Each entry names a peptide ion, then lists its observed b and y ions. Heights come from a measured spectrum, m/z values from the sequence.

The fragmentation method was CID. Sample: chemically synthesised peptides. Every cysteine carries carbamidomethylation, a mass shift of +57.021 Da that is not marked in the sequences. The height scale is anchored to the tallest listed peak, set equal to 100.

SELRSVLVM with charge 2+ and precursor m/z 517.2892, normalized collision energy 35
150.058:10 (y1+)
217.082:3 (b2+)
249.127:24 (y2+)
287.153:1 (b5++)
330.166:1 (b3+)
362.211:6 (y3+)
393.229:10 (b7++)
409.252:1 (y7++)
442.764:100 (b8++)
461.279:1 (y4+)
473.773:1 (y8++)
486.267:6 (b4+)
548.311:1 (y5+)
573.299:1 (b5+)
672.367:15 (b6+)
704.412:2 (y6+)
785.452:58 (b7+)
817.496:6 (y7+)
884.520:94 (b8+)

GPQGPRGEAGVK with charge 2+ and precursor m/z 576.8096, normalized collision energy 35
246.181:3 (y2+)
283.140:3 (b3+)
297.161:1 (b6++)
303.203:7 (y3+)
340.162:4 (b4+)
374.240:38 (y4+)
407.233:1 (y8++)
425.712:9 (b9++)
435.743:13 (y9++)
437.214:3 (b5+)
454.223:5 (b10++)
499.773:18 (y10++)
503.757:13 (b11++)
548.299:12 (y11++)
560.304:20 (y6+)
593.315:4 (b6+)
650.337:2 (b7+)
716.405:2 (y7+)
779.379:60 (b8+)
813.458:13 (y8+)
850.417:17 (b9+)
870.479:34 (y9+)
907.438:28 (b10+)
998.538:3 (y10+)
1006.506:100 (b11+)

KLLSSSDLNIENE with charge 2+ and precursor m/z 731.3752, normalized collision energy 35
242.186:1 (b2+)
262.103:18 (y2+)
355.270:10 (b3+)
366.200:1 (b7++)
391.146:19 (y3+)
442.302:7 (b4+)
479.764:1 (b9++)
504.230:14 (y4+)
529.334:6 (b5+)
536.306:7 (b10++)
600.827:23 (b11++)
616.366:8 (b6+)
618.273:22 (y5+)
657.849:65 (b12++)
844.477:39 (b8+)
846.384:5 (y7+)
933.416:5 (y8+)
958.520:34 (b9+)
1020.448:7 (y9+)
1071.604:100 (b10+)
1107.480:16 (y10+)
1200.647:74 (b11+)
1220.564:5 (y11+)
1314.690:3 (b12+)
1333.648:1 (y12+)

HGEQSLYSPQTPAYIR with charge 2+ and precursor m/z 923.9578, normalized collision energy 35
288.203:1 (y2+)
324.130:1 (b3+)
451.266:2 (y3+)
452.189:3 (b4+)
473.261:1 (y8++)
500.230:1 (b9++)
516.777:1 (y9++)
522.303:1 (y4+)
539.221:2 (b5+)
564.259:4 (b10++)
598.309:1 (y10++)
614.783:1 (b11++)
619.356:10 (y5+)
652.305:5 (b6+)
663.310:1 (b12++)
698.367:1 (y12++)
698.828:1 (b13++)
720.404:2 (y6+)
762.396:1 (y13++)
815.368:10 (b7+)
836.902:100 (b15++)
848.462:1 (y7+)
902.400:18 (b8+)
945.515:21 (y8+)
999.453:1 (b9+)
1032.547:18 (y9+)
1127.512:1 (b10+)
1195.611:14 (y10+)
1228.559:5 (b11+)
1308.695:3 (y11+)
1325.612:1 (b12+)
1395.727:4 (y12+)
1396.649:5 (b13+)
1523.785:3 (y13+)
1559.713:1 (b14+)
1652.828:3 (y14+)
1672.797:2 (b15+)
1709.849:1 (y15+)

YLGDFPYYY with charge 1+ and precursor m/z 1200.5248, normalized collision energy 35
334.176:1 (b3+)
345.145:3 (y2+)
449.203:1 (b4+)
508.208:1 (y3+)
596.271:6 (b5+)
605.261:100 (y4+)
693.324:4 (b6+)
752.329:21 (y5+)
856.388:21 (b7+)
867.356:1 (y6+)
924.377:7 (y7+)
1019.451:90 (b8+)
1037.461:3 (y8+)

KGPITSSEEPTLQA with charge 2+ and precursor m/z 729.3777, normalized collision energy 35
218.114:3 (y2+)
331.198:3 (y3+)
396.261:3 (b4+)
432.245:1 (y4+)
465.232:1 (b9++)
497.308:2 (b5+)
513.759:1 (b10++)
529.298:25 (y5+)
564.283:4 (b11++)
584.340:2 (b6+)
620.825:20 (b12++)
658.341:4 (y6+)
671.372:6 (b7+)
684.854:100 (b13++)
787.383:1 (y7+)
800.415:5 (b8+)
874.415:1 (y8+)
929.457:44 (b9+)
961.447:1 (y9+)
1026.510:1 (b10+)
1062.495:2 (y10+)
1127.558:9 (b11+)
1240.642:46 (b12+)
1272.632:1 (y12+)
1329.653:1 (y13+)